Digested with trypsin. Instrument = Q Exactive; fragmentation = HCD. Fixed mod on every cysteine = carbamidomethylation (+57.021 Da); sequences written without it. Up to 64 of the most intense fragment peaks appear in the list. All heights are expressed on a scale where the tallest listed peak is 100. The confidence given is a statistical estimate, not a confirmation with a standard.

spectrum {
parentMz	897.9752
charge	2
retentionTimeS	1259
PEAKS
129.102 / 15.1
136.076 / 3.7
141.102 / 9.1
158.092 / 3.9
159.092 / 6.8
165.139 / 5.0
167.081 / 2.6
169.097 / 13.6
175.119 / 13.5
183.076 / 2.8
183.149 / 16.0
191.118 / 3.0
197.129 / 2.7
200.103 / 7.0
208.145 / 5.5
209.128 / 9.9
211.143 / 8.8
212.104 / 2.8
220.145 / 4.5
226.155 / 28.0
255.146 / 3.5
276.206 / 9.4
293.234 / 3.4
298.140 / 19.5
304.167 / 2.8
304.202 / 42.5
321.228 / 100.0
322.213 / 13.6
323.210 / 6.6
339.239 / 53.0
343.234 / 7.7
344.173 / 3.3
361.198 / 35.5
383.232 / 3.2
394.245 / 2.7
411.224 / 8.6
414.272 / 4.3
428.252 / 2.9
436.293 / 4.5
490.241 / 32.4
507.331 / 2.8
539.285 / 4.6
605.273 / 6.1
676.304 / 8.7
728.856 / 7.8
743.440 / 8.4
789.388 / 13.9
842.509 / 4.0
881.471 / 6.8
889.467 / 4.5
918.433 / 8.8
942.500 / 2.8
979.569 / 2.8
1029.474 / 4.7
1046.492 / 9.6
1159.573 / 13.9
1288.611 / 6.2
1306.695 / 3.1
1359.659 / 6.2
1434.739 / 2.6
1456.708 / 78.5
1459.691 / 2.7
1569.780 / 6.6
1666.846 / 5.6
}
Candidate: KPIPAELQELADEWR
Match probability: 0.99
Calculated monoisotopic mass: 1793.9312 Da
Precursor error: +2.6 ppm
Explained intensity: 77%
Backbone bonds with an ion: 14 of 14
Neutral mass: 1793.936 Da
Residues whose order the peaks leave open: none
Annotated peaks:
ion	m/z
y1	175.119
y2	361.198
y3	490.241
y4	605.273
y5	676.304
y6	789.388
y7	918.433
y8	1046.492
y9	1159.573
y10	1288.611
y11	1359.659
y12	1456.708
y12 2+	728.856
y13	1569.780
y14	1666.846
b2	226.155
b3	339.239
b4	436.293
b5	507.331
b13	1434.739
y1-NH3	158.092
y2-NH3	344.173
b2-H2O	208.145
b2-NH3	209.128
b3-H2O	321.228
b3-NH3	322.213
precursor-NH3 2+	889.467
int(PA-CO)	141.102
int(PA)	169.097
int(PI-CO)	183.149
int(PI)	211.143
int(PAE)	298.140
int(IPAE)	411.224
int(PAELQ)	539.285
Imm-W	159.092